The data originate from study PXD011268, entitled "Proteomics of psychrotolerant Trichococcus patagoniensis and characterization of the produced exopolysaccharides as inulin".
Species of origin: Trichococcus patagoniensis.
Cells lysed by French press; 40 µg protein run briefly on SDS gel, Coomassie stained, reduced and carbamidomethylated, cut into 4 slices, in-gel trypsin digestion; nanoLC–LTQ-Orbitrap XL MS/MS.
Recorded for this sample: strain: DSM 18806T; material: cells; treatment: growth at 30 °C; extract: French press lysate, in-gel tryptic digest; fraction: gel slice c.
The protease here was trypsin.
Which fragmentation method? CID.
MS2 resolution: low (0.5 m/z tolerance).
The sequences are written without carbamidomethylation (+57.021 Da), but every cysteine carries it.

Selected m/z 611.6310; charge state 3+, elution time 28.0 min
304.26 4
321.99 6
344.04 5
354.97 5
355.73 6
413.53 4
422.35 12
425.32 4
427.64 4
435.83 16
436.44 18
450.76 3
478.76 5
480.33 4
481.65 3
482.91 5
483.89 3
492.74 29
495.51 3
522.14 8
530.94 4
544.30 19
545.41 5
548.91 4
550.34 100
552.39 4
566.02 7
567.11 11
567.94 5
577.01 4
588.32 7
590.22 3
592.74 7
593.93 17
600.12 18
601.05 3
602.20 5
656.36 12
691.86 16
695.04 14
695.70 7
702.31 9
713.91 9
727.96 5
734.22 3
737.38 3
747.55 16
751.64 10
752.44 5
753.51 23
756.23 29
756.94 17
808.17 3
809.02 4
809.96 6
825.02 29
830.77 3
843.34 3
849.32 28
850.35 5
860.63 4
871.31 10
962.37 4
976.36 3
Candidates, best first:
* AIHEAPDHIFNYYSR, almost certain
Elemental formula: C84H117N23O24
Calculated monoisotopic mass: 1831.8642 Da
Error: +3.8 ppm
Share of listed intensity explained: 48%
Species: Trichococcus patagoniensis
Neutral mass: 1831.871 Da
Assigned peaks:
- 550.34: y8(2+) or y13(3+)
- 825.02: y13(2+)
- 492.74: b9(2+)
- 756.23: y12(2+)
- 849.32: y6
- 436.44: b8(2+)
- 691.86: y11(2+)
- 656.36: y10(2+)
- 871.31: b8
- 702.31: y5
- 522.14: b5
- 321.99: b3
- 850.35: y6 iso1
- 962.37: y7
- 734.22: b7
- 481.65: y7(2+)